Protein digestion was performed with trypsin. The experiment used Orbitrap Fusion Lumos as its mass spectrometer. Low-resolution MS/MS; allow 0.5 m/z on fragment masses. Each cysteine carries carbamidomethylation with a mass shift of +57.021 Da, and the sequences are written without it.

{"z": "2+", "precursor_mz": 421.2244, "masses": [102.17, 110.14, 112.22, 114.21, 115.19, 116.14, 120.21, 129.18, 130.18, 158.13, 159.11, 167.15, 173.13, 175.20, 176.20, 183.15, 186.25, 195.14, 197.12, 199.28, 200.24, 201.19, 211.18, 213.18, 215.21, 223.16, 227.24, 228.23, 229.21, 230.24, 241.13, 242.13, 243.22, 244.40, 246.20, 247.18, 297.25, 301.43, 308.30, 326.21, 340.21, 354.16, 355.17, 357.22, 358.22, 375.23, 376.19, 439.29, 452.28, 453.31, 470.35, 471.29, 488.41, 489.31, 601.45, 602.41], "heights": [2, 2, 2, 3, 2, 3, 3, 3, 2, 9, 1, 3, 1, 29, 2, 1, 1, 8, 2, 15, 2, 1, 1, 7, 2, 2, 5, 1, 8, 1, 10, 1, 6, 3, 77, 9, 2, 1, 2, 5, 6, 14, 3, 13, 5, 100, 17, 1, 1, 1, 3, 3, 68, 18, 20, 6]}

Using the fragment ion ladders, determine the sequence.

The neutral mass is 840.434 Da for the 2+ precursor at m/z 421.2244.

y ladder as read from the C-terminus, with water plus a proton (19.018) as the base:
y1 175.20: +156.18 = R
y2 246.20: +71.00 = A
y3 375.23: +129.03 = E
y4 488.41: +113.18 = L/I
y5 601.45: +113.04 = L/I
What is left from the last y ion to MH+: 239.99 = an unread stretch

b series, read from the N-terminus, beginning at a proton (1.007):
b(n) 112.22: +111.21 = an unread stretch
b(n) 241.13: +128.91 = E
b(n) 354.16: +113.03 = L/I

That gives [111.21 Da]ELLEAR; these steps do not settle the rest. L is written for L/I.

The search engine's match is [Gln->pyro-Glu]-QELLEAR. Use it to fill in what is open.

[Gln->pyro-Glu]-Q weighs 111.032, for the gap of 111.21.
Whole peptide: calculated 840.434 Da, measured 840.434.

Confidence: 0.99
Interpreted peaks: 112.22 b1, 158.13 y1-NH3, 175.20 y1, 213.18 a2, 229.21 y2-NH3, 241.13 b2, 246.20 y2, 326.21 a3, 354.16 b3, 355.17 b3+i, 357.22 y3-H2O, 375.23 y3, 376.19 y3+i, 470.35 y4-H2O, 471.29 y4-NH3, 488.41 y4, 489.31 y4+i, 601.45 y5, 602.41 y5+i